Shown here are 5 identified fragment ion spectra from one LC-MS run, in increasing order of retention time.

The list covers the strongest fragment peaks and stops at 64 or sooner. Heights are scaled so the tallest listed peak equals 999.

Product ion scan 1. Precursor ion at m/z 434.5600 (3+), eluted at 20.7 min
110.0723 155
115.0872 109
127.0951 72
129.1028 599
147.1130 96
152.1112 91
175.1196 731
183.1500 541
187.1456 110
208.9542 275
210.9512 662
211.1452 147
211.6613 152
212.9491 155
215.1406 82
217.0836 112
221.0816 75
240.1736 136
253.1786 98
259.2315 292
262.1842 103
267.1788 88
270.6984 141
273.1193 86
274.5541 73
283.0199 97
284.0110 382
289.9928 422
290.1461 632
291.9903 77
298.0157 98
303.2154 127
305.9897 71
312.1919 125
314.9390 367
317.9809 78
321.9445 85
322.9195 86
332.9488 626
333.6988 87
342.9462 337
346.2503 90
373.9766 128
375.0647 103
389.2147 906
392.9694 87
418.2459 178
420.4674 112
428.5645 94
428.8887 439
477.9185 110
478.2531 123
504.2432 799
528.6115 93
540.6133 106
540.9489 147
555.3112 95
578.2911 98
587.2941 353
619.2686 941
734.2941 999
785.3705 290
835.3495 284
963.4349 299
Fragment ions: y1 +R 175.12, y2 +D 290.15, y3 +V 389.21, y4 +D 504.24, y5 +D 619.27, y6 +D 734.29, y7 +T 835.35, y10(2+) +KPI 587.29, b2(2+) +KK 129.10, y2-17 273.12, y10-18(2+) 578.29, b2-17 240.17, b6-17(2+) 333.70, prec-18(3+) 428.56, prec-17(3+) 428.89, int. PI-28 183.15, int. IT-28 187.15, int. PI 211.15, int. IT 215.14, int. TD 217.08, int. PIT 312.19
What it could be:
- KKPITDDDVDR, probability 90%

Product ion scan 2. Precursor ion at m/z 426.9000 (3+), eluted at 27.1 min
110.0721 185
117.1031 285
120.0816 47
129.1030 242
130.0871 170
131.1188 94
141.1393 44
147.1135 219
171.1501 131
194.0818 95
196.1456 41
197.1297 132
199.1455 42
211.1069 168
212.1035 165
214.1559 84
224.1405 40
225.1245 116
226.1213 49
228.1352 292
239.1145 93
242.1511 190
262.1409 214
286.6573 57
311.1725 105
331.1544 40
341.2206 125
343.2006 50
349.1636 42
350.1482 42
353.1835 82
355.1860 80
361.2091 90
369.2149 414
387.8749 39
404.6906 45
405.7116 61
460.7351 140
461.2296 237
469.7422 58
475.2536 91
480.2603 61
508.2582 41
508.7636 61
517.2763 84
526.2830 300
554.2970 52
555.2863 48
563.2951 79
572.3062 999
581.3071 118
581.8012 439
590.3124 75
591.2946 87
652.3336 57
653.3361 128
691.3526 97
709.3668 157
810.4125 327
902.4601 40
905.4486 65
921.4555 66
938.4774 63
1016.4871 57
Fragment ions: y1 +K 147.11, y2 +D 262.14, y3 +V 361.21, y4 +N 475.25, y5 +P 572.31, y5(2+) 286.66, y6 +H 709.37, y6(2+) 355.19, y7 +T 810.41, y7(2+) 405.71, y8 +Q 938.48, y8(2+) 469.74, y9(2+) +L 526.28, y10(2+) +Q 590.31, b2 +VQ 228.14, b3 +L 341.22, y1-18 129.10, y1-17 130.09, y3-18 343.20, y5-18 554.30, y6-18 691.35, y8-17 921.46, y8-18(2+) 460.74, y8-17(2+) 461.23, y9-18(2+) 517.28, y10-18(2+) 581.31, y10-17(2+) 581.80, b2-17 211.11, int. PN 212.10, int. QL-28 214.16, int. TH 239.11, int. QL 242.15, int. PNV 311.17, int. HPN 349.16, int. LQTH 480.26, H immonium 110.07
What it could be:
- VQLQTHPNVDK, probability 99%

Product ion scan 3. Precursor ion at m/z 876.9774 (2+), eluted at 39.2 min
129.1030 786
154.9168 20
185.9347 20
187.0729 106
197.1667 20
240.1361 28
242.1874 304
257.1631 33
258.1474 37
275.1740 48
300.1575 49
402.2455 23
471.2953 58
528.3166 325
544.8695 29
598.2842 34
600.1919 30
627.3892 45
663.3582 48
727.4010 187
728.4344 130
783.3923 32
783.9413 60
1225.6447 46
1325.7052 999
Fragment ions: y2 +QK 275.17, y4 +PV 471.30, y5 +G 528.32, y6 +V 627.39, y7 +T 728.43, y12 1325.71, y12(2+) 663.36, y13(2+) +K 727.40, y14(2+) +L 783.94, b2 +GE 187.07, b3 +L 300.16, b7 783.39, b11 1225.64, y1-18 129.10, y2-18 257.16, y2-17 258.15, int. LK 242.19
What it could be:
- GELKPEEEITVGPVQK, probability 99%

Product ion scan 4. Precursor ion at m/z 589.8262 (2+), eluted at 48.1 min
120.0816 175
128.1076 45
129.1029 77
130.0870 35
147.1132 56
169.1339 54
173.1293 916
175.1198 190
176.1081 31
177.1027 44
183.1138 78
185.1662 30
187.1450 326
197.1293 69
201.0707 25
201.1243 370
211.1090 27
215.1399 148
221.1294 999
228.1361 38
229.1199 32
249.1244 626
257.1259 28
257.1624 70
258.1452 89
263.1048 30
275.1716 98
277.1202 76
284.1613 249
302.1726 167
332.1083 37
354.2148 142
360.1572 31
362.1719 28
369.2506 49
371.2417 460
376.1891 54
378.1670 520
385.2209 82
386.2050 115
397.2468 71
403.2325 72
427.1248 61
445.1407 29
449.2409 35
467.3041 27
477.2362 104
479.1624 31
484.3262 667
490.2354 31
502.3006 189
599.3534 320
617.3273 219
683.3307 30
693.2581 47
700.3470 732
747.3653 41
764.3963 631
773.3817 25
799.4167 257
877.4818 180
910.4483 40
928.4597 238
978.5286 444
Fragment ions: y1 +K 147.11, y2 +Q 275.17, y3 +Q 403.23, y4 +V 502.30, y5 +D 617.33, y6 +F 764.40, y7 +L 877.48, y8 +T 978.53, b2 +SI 201.12, b3 +T 302.17, y1-18 129.10, y1-17 130.09, y2-18 257.16, y2-17 258.15, y3-18 385.22, y3-17 386.21, y6-17 747.37, b2-18 183.11, b3-18 284.16, b4-18 397.25, a2 173.13, int. FDV 362.17, int. LFD 376.19, int. TLFD 477.24, int. FDVQ 490.24, F immonium 120.08
What it could be:
- SITLFDVQQK, probability 99%

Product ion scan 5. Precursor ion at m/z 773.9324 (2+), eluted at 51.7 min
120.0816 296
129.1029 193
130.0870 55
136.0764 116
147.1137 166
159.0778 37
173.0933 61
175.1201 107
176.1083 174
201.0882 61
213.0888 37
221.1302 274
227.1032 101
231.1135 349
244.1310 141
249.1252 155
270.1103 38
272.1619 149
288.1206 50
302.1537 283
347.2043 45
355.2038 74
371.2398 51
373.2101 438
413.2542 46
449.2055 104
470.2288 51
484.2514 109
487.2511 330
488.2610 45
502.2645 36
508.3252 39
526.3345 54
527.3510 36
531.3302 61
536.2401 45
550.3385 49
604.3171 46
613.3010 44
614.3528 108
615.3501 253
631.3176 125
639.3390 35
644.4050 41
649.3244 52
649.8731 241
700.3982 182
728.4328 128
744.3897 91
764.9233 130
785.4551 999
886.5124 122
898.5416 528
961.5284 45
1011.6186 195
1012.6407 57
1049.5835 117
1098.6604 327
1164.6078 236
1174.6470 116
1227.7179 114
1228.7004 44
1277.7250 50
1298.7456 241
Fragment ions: y1 +K 147.11, y3 +PE 373.21, y4 +N 487.25, y5 +K 615.35, y6 +L 728.43, y7 +G 785.46, y8 +I 898.54, y9 +L 1011.62, y10 +S 1098.66, y11 +E 1227.72, y11(2+) 614.35, y12 +A 1298.75, y12(2+) 649.87, y13(2+) +T 700.40, b2 +FT 249.13, b4 +AE 449.21, b5 +S 536.24, b6 +L 649.32, b11 1174.65, y1-18 129.10, y1-17 130.09, y3-18 355.20, y4-17 470.23, b2-18 231.11, b3-18 302.15, b6-18 631.32, b7-18 744.39, a2 221.13, prec-18(2+) 764.92, int. TA 173.09, int. AE 201.09, int. PE 227.10, int. AES-18 270.11, int. AES 288.12, int. GLKN 413.25, F immonium 120.08
What it could be:
- FTAESLIGLKNPEK, probability 99%

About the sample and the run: Sample: Homo sapiens. Acquired with HCD fragmentation.